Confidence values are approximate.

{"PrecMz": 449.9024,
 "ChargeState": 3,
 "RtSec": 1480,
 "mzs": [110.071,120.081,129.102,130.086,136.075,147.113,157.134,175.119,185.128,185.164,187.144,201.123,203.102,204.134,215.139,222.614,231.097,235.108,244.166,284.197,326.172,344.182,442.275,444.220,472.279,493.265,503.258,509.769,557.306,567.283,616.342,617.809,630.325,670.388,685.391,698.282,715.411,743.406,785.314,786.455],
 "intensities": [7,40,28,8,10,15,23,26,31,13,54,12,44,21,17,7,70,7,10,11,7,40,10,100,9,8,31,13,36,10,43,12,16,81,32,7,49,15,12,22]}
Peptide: ITDFQLHASTSK
Reliability: almost certain, 99%
Modifications: none
Monoisotopic mass: 1346.6830 Da
Precursor error: +1.7 ppm
Cleavages seen: 7 of 11
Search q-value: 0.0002
Neutral mass: 1346.685 Da
Labelled peaks:
m/z 147.11: y1 +K
m/z 493.27: y5
m/z 630.33: y6 +H
m/z 743.41: y7 +L
m/z 509.77: y9++ +FQ
m/z 567.28: y10++ +D
m/z 617.81: y11++ +T
m/z 215.14: b2 +IT
m/z 129.10: y1-H2O
m/z 130.09: y1-NH3
m/z 203.10: y4-NH3++
m/z 187.14: a2
m/z 444.22: p-NH3+++
m/z 110.07: imm H
m/z 120.08: imm F

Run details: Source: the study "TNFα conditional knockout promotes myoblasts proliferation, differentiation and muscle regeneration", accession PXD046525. The sample was sourced from Mus musculus. Conditions of this sample: material: primary myoblasts; genotype: floxed control (Tnf flox); time: 2 days differentiation; extract: nuclear protein fraction. Protease for the digest: trypsin. Instrument: Orbitrap Exploris 480; fragmentation: HCD.